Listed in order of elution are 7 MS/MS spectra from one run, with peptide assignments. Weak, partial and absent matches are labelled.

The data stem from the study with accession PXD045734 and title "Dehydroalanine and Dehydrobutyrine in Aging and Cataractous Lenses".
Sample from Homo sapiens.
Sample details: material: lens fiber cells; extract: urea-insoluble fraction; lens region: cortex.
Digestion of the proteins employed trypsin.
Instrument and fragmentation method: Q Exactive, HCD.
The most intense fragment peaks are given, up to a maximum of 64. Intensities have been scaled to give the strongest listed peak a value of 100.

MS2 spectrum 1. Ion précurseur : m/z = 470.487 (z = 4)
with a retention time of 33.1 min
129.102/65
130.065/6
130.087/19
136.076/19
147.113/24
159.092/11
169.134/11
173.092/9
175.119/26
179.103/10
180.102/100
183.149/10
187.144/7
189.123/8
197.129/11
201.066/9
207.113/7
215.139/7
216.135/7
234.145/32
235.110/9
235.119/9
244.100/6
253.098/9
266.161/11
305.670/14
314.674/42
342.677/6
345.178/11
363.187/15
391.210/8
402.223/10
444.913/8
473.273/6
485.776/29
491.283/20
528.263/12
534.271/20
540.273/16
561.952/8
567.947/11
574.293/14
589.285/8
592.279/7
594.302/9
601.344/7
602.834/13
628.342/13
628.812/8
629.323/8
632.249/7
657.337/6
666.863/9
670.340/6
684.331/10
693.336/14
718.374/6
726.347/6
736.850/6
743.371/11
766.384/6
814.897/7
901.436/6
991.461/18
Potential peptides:
1) LM[Oxidation]SFRPIKM[Dioxidation]DAQEHK (very low, 35%)
Annotated peaks: 129.102 y1-H2O, 147.113 y1, 130.087 y1-NH3, 540.273 y13 3+, 197.129 b2-CH4SO, 266.161 y2-H2O, 594.302 y5-H2O, 589.285 y14 3+, 207.113 y3 2+, 766.384 y12 2+

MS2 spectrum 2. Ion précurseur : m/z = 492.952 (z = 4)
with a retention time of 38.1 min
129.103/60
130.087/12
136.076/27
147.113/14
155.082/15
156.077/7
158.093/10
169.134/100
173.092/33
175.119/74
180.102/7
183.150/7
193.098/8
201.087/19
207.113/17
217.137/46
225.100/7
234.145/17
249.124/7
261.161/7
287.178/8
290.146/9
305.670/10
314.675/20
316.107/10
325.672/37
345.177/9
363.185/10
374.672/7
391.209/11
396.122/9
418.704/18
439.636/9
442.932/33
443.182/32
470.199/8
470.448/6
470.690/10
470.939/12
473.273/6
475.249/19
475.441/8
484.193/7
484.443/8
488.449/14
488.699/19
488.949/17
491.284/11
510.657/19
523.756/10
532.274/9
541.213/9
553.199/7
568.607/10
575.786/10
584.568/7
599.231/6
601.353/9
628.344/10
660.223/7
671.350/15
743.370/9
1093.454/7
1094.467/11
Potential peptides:
1) AEFSGEC[Carbamidomethyl]SNLADRGFDR + a calcium ion in place of two protons (+37.947 Da) (site open) (high, 90%)
Protein: Beta-crystallin B1 (CRYBB1, P53674)
Annotated peaks: 175.119 y1, 325.672 y5 2+, 173.092 a2, 442.932 y15 4+, 443.182 y15 4+ iso1, 488.699 precursor-NH3 4+, 475.249 y8 2+, 201.087 b2, 418.704 y7 2+, 488.949 precursor-NH3 4+ iso1, 488.449 precursor-H2O 4+, 523.756 y9-NH3 2+, 158.093 y1-NH3, 575.786 y10 2+, 290.146 y2, 532.274 y9 2+, 541.213 y14 3+, 374.672 y6-NH3 2+

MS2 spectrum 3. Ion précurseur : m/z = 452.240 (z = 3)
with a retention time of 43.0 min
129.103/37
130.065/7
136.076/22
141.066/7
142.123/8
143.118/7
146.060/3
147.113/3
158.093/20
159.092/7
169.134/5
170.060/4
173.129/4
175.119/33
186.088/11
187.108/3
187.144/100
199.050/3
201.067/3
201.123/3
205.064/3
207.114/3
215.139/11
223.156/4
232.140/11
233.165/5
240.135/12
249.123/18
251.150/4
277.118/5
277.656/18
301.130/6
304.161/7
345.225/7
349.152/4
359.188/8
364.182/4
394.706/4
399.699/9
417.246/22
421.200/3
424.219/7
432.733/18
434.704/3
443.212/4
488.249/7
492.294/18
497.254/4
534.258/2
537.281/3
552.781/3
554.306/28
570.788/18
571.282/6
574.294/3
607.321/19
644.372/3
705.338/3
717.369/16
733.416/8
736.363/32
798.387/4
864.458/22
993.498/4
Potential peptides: no reliable match

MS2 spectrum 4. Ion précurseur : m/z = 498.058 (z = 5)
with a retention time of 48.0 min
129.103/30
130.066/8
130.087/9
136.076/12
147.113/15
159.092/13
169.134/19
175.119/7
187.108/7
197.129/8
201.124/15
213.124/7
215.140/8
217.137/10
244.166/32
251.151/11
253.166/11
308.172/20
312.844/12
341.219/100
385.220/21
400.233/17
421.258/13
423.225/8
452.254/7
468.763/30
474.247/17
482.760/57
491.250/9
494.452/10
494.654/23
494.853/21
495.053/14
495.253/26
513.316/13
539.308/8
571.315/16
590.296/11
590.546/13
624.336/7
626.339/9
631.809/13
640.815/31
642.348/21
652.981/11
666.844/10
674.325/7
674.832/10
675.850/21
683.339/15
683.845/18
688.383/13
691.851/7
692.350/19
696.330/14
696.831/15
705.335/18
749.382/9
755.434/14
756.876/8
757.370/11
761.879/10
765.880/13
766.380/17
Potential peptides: unassigned

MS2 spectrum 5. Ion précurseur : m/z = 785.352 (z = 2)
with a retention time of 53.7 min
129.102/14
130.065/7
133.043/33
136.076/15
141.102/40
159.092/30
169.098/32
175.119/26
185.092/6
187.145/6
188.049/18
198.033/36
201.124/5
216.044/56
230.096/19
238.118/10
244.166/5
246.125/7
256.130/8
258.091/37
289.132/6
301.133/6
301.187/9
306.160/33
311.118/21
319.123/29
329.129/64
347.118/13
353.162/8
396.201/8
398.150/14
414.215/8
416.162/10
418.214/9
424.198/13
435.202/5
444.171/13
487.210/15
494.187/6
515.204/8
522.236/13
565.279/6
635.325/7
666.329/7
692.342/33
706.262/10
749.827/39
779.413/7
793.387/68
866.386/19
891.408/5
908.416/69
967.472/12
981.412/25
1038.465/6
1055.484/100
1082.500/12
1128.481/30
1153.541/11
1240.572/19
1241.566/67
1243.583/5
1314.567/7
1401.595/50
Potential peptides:
1) APSWFDTGLSE[Carbamidomethyl]M[Oxidation]R (moderate, 65%)
Annotated peaks: 1401.595 y11, 141.102 a2, 749.827 y12 2+, 169.098 b2, 159.092 imm(W), 1128.481 y9, 175.119 y1, 981.412 y8, 866.386 y7, 424.198 b4-H2O, 238.118 b3-H2O, 256.130 b3, 1314.567 y10

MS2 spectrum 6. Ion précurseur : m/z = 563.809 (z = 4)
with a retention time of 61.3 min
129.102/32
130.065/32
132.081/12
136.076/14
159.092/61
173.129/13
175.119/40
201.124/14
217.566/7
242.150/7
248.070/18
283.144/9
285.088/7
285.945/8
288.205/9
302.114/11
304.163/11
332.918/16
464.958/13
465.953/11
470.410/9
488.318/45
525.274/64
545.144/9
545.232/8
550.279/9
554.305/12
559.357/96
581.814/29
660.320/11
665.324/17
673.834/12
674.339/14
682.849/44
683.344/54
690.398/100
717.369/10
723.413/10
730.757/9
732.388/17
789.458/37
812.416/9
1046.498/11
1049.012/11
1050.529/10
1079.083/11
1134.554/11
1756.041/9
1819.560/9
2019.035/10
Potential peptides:
1) KVQHQDALQ[Deamidated]ISDVVMASLLR (very low, 35%)
2) KVQHQ[Deamidated]DALQISDVVMASLLR (very low, 30%)
3) KVQ[Deamidated]HQDALQISDVVMASLLR (very low, 30%)
Protein: Importin subunit beta-1 (KPNB1, Q14974)
Annotated peaks, assuming the first: 690.398 y6, 559.357 y5, 525.274 b9 2+, 683.344 b12 2+ iso1, 488.318 y4, 682.849 b12 2+, 175.119 y1, 789.458 y7, 581.814 b10 2+, 732.388 b13 2+, 674.339 b12-NH3 2+, 201.124 int IS, 173.129 int IS-CO, 673.834 b12-H2O 2+, 723.413 y13 2+, 288.205 y2

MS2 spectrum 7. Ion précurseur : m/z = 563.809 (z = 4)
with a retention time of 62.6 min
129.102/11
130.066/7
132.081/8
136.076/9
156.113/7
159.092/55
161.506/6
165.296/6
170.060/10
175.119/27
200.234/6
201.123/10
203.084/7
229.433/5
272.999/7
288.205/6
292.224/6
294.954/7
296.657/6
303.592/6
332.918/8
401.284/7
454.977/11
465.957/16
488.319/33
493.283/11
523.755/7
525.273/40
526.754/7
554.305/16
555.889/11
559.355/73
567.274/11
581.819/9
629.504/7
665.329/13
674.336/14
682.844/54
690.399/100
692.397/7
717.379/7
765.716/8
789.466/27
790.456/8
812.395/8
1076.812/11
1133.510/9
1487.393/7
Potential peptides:
1) KVQHQDALQ[Deamidated]ISDVVMASLLR (low, 45%)
2) KVQHQ[Deamidated]DALQISDVVMASLLR (low, 40%)
3) KVQ[Deamidated]HQDALQISDVVMASLLR (very low, 15%)
Protein: Importin subunit beta-1 (KPNB1, Q14974)
Annotated peaks, assuming the first: 690.399 y6, 559.355 y5, 682.844 b12 2+, 525.273 b9 2+, 488.319 y4, 789.466 y7, 175.119 y1, 674.336 b12-NH3 2+, 493.283 b4, 201.123 int IS, 581.819 b10 2+, 401.284 y3, 203.084 int MA, 288.205 y2